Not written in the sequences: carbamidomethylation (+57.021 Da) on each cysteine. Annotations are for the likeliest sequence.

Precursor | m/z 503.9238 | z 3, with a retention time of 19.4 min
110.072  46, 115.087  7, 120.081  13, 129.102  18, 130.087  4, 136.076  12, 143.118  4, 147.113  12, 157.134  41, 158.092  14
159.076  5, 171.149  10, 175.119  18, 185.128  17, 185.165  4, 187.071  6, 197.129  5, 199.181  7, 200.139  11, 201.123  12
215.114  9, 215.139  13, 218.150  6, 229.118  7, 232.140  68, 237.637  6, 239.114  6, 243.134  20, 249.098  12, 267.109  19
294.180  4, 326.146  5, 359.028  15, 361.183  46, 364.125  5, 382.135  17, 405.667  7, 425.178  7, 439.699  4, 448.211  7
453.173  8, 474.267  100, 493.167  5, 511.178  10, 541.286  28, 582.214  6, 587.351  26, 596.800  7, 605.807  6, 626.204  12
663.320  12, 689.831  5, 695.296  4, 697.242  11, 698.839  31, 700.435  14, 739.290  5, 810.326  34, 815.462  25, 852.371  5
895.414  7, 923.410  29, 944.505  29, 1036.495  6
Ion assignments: 175.119 y(1) +R, 232.140 y(2) +G, 361.183 y(3) +E, 474.267 y(4) +L, 237.637 y(4)++, 587.351 y(5) +I, 294.180 y(5)++, 700.435 y(6) +L, 815.462 y(7) +D, 944.505 y(8) +E, 541.286 y(9)++ +H, 605.807 y(10)++ +E, 663.320 y(11)++ +D, 698.839 y(12)++ +A, 185.128 b(2) +LA, 695.296 b(6), 810.326 b(7) +D, 405.667 b(7)++, 923.410 b(8) +L, 1036.495 b(9) +I, 158.092 y(1)-NH3, 215.114 y(2)-NH3, 596.800 y(10)-H2O++, 689.831 y(12)-H2O++, 157.134 a(2), 895.414 a(8), 159.076 AD-CO internal, 187.071 AD internal, 201.123 DL-CO internal, 215.139 LE-CO internal, 229.118 DL internal, 239.114 EH-CO internal, 243.134 LE internal, 249.098 EH-H2O internal, 267.109 EH internal, 364.125 DEH-H2O internal, 382.135 DEH internal, 453.173 ADEH internal, 511.178 DEHE internal, 110.072 imm(H)
Call: LADEHEDLILEGR - 99%
Elemental formula: C64H104N18O24
Calculated mass: 1508.7471 Da
Precursor error: +1.6 ppm
Share of listed intensity explained: 80%
Cleavages seen: 12 of 12
Protein match: Cytidylate kinase (cmk, O26138)
Residues: 70-82
Organism: Methanothermobacter thermautotrophicus
Observed mass: 1508.750 Da
Order not fixed by the main ion series: none

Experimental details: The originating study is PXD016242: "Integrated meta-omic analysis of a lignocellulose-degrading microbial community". Recorded for this sample: organism: SEM1b microbial consortium (Ruminiclostridium thermocellum, Coprothermobacter proteolyticus, Methanothermobacter thermautotrophicus and others); material: cells from culture; medium: spruce cellulose medium; time: 13 h. Proteolysis: trypsin. The fragmentation method was HCD, and the measurements were made on Q Exactive.